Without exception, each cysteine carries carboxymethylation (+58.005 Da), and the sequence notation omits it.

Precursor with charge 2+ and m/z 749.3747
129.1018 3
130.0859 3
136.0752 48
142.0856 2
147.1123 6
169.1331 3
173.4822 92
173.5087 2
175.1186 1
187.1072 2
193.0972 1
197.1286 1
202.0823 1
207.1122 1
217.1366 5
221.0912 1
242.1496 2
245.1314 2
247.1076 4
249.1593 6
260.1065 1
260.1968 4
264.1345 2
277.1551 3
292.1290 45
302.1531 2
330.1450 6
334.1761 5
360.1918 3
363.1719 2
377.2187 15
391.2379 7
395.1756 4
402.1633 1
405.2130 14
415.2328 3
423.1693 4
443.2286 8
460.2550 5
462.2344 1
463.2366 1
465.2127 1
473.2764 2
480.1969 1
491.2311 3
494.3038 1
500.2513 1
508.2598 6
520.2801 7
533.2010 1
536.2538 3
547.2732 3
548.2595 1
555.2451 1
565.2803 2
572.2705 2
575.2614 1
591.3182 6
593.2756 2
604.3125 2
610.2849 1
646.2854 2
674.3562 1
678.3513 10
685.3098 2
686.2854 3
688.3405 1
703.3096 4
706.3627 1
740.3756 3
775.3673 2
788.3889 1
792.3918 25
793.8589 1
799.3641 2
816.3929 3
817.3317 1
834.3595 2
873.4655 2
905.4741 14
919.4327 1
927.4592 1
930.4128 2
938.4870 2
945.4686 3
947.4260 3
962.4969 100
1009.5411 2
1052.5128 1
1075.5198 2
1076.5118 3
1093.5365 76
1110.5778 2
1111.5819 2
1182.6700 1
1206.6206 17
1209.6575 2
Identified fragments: [(147.1123, "y1"), (260.1968, "y2"), (391.2379, "y3"), (520.2801, "y4"), (591.3182, "y5"), (678.3513, "y6"), (792.3918, "y7"), (905.4741, "y8"), (962.4969, "y9"), (1093.5365, "y10"), (547.2732, "y10^2"), (1206.6206, "y11"), (292.1290, "b3"), (405.2130, "b4"), (536.2538, "b5"), (593.2756, "b6"), (706.3627, "b7"), (129.1018, "y1-18"), (130.0859, "y1-17"), (775.3673, "y7-17"), (945.4686, "y9-17"), (1075.5198, "y10-18"), (1076.5118, "y10-17"), (575.2614, "b6-18"), (264.1345, "a3"), (377.2187, "a4"), (508.2598, "a5"), (565.2803, "a6"), (740.3756, "precursor-18^2"), (193.0972, "internal-GY-28"), (202.0823, "internal-NS"), (217.1366, "internal-LM-28"), (221.0912, "internal-GY"), (245.1314, "internal-LM"), (249.1593, "internal-YL-28"), (277.1551, "internal-YL"), (302.1531, "internal-LMG"), (334.1761, "internal-GYL"), (402.1633, "internal-NSAE"), (136.0752, "imm(Y)")]
Sequences that fit:
#1 AGYLMGLNSAEMLK	0.99
Modified residues: none | Molecular formula: C65H108N16O20S2 | Theoretical neutral mass: 1496.7367 Da | Mass error: -1.3 ppm | Matched intensity: 68% | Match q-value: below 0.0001 | Precursor neutral mass: 1496.735 Da

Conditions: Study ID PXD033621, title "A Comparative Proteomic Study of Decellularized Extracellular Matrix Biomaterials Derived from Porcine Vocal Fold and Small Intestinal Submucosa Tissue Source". Origin (species): Sus scrofa. The sample: material: vocal fold; treatment: native (not decellularized). For digestion, trypsin was used. Instrument of acquisition: Orbitrap Fusion.